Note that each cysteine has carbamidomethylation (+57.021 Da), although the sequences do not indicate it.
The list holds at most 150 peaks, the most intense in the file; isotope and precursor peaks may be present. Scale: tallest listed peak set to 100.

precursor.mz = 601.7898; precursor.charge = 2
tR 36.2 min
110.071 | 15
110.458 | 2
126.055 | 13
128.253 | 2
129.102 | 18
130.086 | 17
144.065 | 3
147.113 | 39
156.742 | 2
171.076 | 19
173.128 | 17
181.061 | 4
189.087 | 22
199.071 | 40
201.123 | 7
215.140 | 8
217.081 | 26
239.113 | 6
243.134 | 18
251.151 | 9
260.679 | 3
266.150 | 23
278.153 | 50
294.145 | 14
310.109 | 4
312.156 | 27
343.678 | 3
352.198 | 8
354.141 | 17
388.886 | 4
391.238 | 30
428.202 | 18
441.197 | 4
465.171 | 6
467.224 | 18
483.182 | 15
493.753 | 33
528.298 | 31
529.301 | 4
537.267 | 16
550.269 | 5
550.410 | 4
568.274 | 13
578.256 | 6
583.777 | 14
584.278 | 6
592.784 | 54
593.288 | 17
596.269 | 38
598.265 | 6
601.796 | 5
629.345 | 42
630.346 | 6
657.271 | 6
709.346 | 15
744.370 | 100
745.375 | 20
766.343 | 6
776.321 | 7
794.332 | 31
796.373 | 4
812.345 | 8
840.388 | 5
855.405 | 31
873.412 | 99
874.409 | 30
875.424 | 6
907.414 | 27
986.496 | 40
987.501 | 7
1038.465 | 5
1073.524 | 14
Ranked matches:
1. ESLEDTHIMK: near certain
PTMs: none | Explained intensity: 81% | Bonds covered: 9 of 9 | Protein match: Tribbles homolog 1 (TRIB1, Q96RU8) | Residues: 224-233 | Residues whose order the peaks leave open: none
Fragment annotation: 110.071: immonium H, 129.102: y1-H2O, 130.086: y1-NH3, 147.113: y1, 173.128: int. SL-CO, 189.087: a2, 199.071: b2-H2O, 201.123: int. SL, 215.140: int. LE-CO, 217.081: b2, 239.113: int. TH, 243.134: int. LE, 251.151: int. HI, 278.153: y2, 312.156: b3-H2O, 352.198: int. THI, 354.141: int. DTH, 391.238: y3, 428.202: y7-H2O++, 441.197: b4-H2O, 467.224: int. DTHI, 483.182: int. EDTH, 493.753: y8++, 528.298: y4, 529.301: y4 isotope, 537.267: y9++, 592.784: prec-H2O++, 593.288: prec-H2O++ isotope, 629.345: y5, 630.346: y5 isotope, 657.271: b6-H2O, 744.370: y6, 745.375: y6 isotope, 794.332: b7-H2O, 812.345: b7, 855.405: y7-H2O, 873.412: y7, 874.409: y7 isotope, 907.414: b8-H2O, 986.496: y8, 987.501: y8 isotope, 1073.524: y9

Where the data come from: The analysed material came from Homo sapiens. Tandem mass spectra were obtained by HCD.